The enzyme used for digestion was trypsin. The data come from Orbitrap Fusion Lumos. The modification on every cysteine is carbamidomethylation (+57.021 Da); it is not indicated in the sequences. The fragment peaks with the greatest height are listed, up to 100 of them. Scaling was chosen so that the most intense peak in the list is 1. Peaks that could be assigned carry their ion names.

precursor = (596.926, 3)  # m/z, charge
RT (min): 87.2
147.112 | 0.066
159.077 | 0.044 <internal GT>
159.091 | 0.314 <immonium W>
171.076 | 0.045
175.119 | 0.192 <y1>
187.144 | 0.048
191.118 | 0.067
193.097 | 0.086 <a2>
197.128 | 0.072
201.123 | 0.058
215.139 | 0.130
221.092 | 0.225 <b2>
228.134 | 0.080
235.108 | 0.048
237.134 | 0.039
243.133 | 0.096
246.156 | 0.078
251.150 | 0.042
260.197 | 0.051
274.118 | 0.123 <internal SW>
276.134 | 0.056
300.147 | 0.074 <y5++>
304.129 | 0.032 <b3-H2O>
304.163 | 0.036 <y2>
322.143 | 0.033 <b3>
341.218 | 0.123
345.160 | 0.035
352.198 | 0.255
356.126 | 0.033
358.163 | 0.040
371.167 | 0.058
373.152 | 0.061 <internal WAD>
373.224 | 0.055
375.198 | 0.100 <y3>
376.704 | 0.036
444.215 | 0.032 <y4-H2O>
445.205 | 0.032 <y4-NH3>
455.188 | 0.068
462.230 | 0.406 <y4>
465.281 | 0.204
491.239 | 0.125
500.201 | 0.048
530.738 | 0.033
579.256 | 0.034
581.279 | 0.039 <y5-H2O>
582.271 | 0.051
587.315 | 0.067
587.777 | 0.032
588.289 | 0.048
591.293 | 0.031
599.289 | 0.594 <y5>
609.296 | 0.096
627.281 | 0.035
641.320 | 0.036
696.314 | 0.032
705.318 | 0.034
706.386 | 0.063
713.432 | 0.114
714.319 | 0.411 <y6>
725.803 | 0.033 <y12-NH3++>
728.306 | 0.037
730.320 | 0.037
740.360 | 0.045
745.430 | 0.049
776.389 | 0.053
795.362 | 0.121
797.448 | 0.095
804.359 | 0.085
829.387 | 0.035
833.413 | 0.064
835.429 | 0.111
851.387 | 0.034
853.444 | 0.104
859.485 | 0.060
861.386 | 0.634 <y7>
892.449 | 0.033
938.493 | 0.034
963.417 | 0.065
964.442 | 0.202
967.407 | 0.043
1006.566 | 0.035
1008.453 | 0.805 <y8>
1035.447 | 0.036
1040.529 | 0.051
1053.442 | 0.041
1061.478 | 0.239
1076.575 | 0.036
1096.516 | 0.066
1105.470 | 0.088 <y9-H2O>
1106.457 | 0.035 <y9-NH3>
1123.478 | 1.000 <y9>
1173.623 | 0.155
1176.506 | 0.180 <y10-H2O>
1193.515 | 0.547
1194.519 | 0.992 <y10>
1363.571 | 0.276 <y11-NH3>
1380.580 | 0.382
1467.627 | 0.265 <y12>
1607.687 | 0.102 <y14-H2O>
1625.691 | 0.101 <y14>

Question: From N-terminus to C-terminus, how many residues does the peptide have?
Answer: Its length is 15 residues.

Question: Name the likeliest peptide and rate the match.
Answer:
1) YGTSWADFFDHSAER: confident, 99%

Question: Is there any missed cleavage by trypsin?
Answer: No site was missed.

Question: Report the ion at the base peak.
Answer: At m/z 1123.478: y9, corresponding to the last 9 residues (DFFDHSAER), charge 1+.